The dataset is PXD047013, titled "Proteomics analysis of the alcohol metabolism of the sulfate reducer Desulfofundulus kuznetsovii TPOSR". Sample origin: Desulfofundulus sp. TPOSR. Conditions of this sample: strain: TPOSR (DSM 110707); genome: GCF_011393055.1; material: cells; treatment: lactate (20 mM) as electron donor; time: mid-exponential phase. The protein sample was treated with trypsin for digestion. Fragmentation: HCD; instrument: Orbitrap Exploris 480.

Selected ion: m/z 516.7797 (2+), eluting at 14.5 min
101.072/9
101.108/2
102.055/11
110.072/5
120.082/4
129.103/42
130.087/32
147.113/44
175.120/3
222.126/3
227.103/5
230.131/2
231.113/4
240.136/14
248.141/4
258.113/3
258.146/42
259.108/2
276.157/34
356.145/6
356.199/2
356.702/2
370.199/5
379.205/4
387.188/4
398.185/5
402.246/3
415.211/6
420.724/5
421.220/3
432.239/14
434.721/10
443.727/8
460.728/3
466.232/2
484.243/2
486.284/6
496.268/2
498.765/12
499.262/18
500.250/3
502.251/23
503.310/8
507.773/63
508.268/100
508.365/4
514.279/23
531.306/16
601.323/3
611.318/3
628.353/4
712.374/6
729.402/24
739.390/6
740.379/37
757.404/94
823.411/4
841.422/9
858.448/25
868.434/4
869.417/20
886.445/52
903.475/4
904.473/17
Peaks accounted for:
147.11 → y1 +K
276.16 → y2 +E
502.25 → y4 +PE
601.32 → y5 +V
432.24 → b3 +QFR
531.31 → b4 +V
628.35 → b5 +P
757.40 → b6 +E
379.21 → b6^2
886.45 → b7 +E
443.73 → b7^2
129.10 → y1-H2O
130.09 → y1-NH3
258.15 → y2-H2O
387.19 → y3-H2O
484.24 → y4-H2O
259.11 → b2-NH3
415.21 → b3-NH3
514.28 → b4-NH3
739.39 → b6-H2O
740.38 → b6-NH3
370.20 → b6-H2O^2
868.43 → b7-H2O
869.42 → b7-NH3
434.72 → b7-H2O^2
101.07 → a1
248.14 → a2
503.31 → a4
729.40 → a6
858.45 → a7
507.77 → parent-H2O^2
508.27 → parent-NH3^2
227.10 → internal PE
356.15 → internal PEE
101.11 → imm(K)
102.06 → imm(E)
120.08 → imm(F)
Peptide candidates:
- QFRVPEEK 0.99
Mass error: +4.7 ppm
Backbone bonds with an ion: 5 of 7
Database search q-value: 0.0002
Protein match: NADPH-dependent glutamate synthase beta chain (SAMN02745219_00786, A0A1M6CWT1)
Protein positions: 566-573
Residues whose order the peaks leave open: Q1-R3